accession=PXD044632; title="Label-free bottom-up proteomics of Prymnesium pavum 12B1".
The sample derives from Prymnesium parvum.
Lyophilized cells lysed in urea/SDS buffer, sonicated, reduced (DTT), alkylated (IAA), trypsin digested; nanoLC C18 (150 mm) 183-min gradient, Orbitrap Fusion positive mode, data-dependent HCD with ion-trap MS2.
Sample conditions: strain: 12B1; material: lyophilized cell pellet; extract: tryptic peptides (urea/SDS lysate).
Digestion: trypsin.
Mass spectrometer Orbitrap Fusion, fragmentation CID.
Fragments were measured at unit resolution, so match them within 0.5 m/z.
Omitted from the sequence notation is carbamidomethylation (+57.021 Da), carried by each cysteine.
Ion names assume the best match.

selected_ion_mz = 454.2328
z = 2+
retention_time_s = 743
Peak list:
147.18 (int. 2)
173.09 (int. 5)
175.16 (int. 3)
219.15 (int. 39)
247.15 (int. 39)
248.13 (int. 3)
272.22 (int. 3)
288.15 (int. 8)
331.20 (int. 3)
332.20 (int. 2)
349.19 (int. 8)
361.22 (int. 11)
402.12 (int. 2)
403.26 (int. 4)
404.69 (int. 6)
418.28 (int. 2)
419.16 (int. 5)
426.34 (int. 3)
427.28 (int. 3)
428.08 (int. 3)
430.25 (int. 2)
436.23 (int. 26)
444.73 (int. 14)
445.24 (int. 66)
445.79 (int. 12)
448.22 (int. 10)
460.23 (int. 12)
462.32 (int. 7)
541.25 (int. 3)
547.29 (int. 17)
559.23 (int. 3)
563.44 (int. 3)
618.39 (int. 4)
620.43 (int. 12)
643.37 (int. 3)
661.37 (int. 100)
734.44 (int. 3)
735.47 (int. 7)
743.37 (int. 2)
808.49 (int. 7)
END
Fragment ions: 147.18 is y1; 219.15 is a2; 247.15 is b2; 331.20 is y7^2+; 332.20 is y3; 361.22 is b3; 403.26 is y4; 404.69 is y8^2+; 430.25 is b4-H2O; 445.24 is precursor-H2O^2+; 448.22 is b4; 460.23 is y5; 547.29 is y6; 559.23 is b6-NH3; 643.37 is y7-H2O; 661.37 is y7; 743.37 is b8-H2O; 808.49 is y8
Sequence: VFNSGANAK - 99%
Mods: none
Elemental formula: C39H62N12O13
Share of listed intensity explained: 70%
Cleavages seen: 7 of 8
From protein: Branched-chain-amino-acid transaminase (AB1Y20_015676, A0AB34K0Y0)
Location: 88-96
Organism: Prymnesium parvum
Neutral mass: 906.451 Da